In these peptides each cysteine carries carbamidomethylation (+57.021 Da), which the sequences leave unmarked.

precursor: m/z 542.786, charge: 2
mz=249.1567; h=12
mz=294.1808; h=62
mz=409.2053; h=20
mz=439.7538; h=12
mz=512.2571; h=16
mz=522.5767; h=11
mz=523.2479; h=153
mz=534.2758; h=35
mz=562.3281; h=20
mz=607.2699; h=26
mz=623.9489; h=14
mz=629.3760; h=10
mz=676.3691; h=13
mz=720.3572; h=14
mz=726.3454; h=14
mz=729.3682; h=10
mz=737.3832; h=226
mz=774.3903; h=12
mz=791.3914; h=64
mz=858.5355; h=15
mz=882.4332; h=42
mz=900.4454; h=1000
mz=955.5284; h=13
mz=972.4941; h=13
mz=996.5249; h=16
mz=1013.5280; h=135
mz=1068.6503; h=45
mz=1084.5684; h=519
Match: ALYK(hib)NDFK (high)
Mods: hydroxyisobutyrylation on K4; Formula: C51H77N11O15; Bonds covered: 6 of 7; Taxon: Mus musculus; Observed mass: 1083.557 Da; Cleavage: one end was not made by the enzyme
Annotated peaks:
  900.4454 y6+
  1084.5684 precursor+
  737.3832 y5+
  523.2479 y4+
  1013.5280 y7+
  791.3914 b6+
  294.1808 y2+
  882.4332 y6-H2O+
  534.2758 precursor-NH3++
  607.2699 internal-YK(hib)ND
  562.3281 b4+
  409.2053 y3+
  720.3572 y5-NH3+
  676.3691 b5+

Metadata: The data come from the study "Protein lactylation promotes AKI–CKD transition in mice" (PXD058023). The sample under study is from Mus musculus. Enzyme: trypsin. Instrument: timsTOF Pro. Processing: isotope clusters collapsed and converted to charge 1; other peaks left as measured.